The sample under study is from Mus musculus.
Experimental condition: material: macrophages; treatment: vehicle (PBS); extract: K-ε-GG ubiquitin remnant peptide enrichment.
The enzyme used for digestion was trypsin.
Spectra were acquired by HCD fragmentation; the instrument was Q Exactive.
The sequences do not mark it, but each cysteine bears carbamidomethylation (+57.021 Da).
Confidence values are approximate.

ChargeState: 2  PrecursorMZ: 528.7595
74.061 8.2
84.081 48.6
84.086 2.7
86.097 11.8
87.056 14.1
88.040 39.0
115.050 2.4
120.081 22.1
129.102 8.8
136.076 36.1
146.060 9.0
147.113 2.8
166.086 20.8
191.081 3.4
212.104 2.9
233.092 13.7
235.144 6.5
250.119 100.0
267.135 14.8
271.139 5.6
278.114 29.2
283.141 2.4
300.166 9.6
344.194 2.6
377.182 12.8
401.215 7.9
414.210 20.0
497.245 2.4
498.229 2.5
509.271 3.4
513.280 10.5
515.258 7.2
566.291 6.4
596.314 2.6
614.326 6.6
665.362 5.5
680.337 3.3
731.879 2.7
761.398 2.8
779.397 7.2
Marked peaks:
| m/z | ion |
|---|---|
| 166.086 | y1 +F |
| 267.135 | y2 +T |
| 509.271 | y3 +K[GG] |
| 566.291 | y4 +G |
| 680.337 | y5 +N |
| 779.397 | y6 +V |
| 278.114 | b2 +NY |
| 377.182 | b3 +V |
| 761.398 | y6-18 |
| 87.056 | a1 |
| 250.119 | a2 |
| 271.139 | internal VNG |
| 300.166 | internal GK[GG] |
| 344.194 | internal K[GG]T |
| 401.215 | internal GK[GG]T |
| 414.210 | internal NGK[GG] |
| 513.280 | internal VNGK[GG] |
| 515.258 | internal NGK[GG]T |
| 74.061 | T immonium |
| 120.081 | F immonium |
| 136.076 | Y immonium |
Peptide candidates:
1. NYVNGK[GG]TF (99%)
Theoretical neutral mass: 1055.5036 Da | Precursor error: +0.8 ppm | Share of listed intensity explained: 66% | Bond coverage: 6 of 7 | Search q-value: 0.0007 | Organism: Mus musculus | Precursor neutral mass: 1055.504 Da | Peptide ends: one end was not made by the enzyme